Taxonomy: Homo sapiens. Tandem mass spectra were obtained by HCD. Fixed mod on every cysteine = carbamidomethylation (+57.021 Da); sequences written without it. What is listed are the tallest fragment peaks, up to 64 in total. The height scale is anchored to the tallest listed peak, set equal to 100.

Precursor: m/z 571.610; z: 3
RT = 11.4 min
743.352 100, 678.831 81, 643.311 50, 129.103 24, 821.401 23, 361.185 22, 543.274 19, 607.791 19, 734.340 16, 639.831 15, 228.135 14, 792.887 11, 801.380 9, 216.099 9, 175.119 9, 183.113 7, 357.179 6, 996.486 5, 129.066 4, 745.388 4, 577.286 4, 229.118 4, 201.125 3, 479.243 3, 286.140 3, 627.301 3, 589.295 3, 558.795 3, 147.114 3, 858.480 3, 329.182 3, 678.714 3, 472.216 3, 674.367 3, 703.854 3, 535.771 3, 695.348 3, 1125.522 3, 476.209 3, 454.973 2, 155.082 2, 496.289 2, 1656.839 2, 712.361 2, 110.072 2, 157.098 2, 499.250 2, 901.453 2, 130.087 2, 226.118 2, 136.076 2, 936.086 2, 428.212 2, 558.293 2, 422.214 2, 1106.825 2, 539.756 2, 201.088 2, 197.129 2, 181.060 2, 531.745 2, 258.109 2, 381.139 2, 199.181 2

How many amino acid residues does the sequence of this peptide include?
It has 16 residues.

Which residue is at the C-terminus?
R = arginine.

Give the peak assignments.
y1 +R 175.119, y3 +GE 361.185, y4 +D 476.209, y7 +PVE 801.380, y8++ +R 479.243, y9++ +Q 543.274, y10++ +E 607.791, y11++ +A 643.311, y12++ +A 678.831, y13++ +E 743.352, y14++ +V 792.887, y15++ +G 821.401, b2 +AG 129.066, b3 +V 228.135, b4 +E 357.179, b5 +A 428.212, b6 +A 499.250, y13-H2O++ 734.340, a4 329.182, int GV-CO 129.103, int GV 157.098, int PV 197.129, int EA 201.088, int VE-CO 201.125, int VE 229.118, int EQ 258.109, int GVE 286.140

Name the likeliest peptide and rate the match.
AGVEAAEQRPVEDGER (almost certain)

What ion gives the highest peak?
The annotation at m/z 743.352 is y13++, which stands for the last 13 residues (EAAEQRPVEDGER), charge 2+.

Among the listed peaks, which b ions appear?
b2, b3, b4, b5 and b6.